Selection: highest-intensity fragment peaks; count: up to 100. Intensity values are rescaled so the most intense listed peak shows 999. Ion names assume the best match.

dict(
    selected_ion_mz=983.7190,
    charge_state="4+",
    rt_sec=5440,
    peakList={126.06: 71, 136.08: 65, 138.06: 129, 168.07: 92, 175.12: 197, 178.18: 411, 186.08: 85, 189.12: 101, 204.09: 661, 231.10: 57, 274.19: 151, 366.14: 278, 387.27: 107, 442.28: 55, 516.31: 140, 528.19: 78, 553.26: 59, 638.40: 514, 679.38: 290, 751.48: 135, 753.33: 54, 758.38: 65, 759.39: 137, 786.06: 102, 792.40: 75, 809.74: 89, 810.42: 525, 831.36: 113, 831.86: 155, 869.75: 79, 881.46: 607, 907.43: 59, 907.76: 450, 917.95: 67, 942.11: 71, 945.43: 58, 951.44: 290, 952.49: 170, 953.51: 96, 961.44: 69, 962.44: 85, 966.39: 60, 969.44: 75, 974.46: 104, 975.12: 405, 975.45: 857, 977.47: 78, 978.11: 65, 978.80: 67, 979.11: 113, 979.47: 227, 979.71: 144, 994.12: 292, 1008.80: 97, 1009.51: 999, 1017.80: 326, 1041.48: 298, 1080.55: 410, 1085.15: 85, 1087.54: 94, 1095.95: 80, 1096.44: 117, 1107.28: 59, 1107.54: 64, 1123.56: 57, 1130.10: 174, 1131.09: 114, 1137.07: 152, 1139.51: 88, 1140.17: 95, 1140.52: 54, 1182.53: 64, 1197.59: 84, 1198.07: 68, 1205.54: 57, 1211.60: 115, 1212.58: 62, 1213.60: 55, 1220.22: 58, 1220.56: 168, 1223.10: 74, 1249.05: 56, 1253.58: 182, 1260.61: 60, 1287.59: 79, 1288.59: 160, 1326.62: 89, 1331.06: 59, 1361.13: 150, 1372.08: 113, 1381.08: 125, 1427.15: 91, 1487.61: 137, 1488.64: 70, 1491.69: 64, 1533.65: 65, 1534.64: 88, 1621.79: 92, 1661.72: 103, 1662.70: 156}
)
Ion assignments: 175.12: y_1 +R, 274.19: y_2 +V, 387.27: y_3 +L, 516.31: y_4 +E, 679.38: y_5 +Y, 810.42: y_6 +M, 881.46: y_7 +A, 952.49: y_8 +A, 1009.51: y_9 +G, 1080.55: y_10 +A, 1211.60: y_11 +M, 1326.62: y_12 +D, 977.47: y_18²⁺, 974.46: b_8, 917.95: b_16²⁺, 961.44: b_17²⁺ +S, 792.40: b_22³⁺, 1361.13: b_25²⁺ +AC[+57.0215]D, 907.76: b_25³⁺, 951.44: b_26³⁺ +M, 975.12: b_27³⁺ +A, 994.12: b_28³⁺ +G, 1017.80: b_29³⁺ +A, 1041.48: b_30³⁺ +A, 1085.15: b_31³⁺ +M, 1139.51: b_32³⁺ +Y, 1182.53: b_33³⁺ +E, 1220.22: b_34³⁺ +L, 1205.54: b_10-NH3, 979.47: precursor-NH3⁴⁺, 136.08: Imm-Y, 975.45: b_27³⁺ 13C, 1220.56: b_34³⁺ 13C
Shortlist:
* IR[+0.9840]DEDKESTFGYVHGVSGPVVTAC[+57.0215]DMAGAAMYELVR (uncertain)
* IRDEDKESTFGYVHGVSGPVVTAC[+57.0215]DMAGAAMYELVR as its M+1 isotope (outside chance)
Either deamidation, or the instrument picked a heavier isotope.
Observed mass: 3930.847 Da

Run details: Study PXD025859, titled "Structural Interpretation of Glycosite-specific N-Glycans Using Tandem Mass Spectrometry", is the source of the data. The sample: organism: Mus musculus; material: brain; treatment: sialidase. Proteolysis was carried out with trypsin. Data were collected with HCD fragmentation on Orbitrap Fusion Lumos.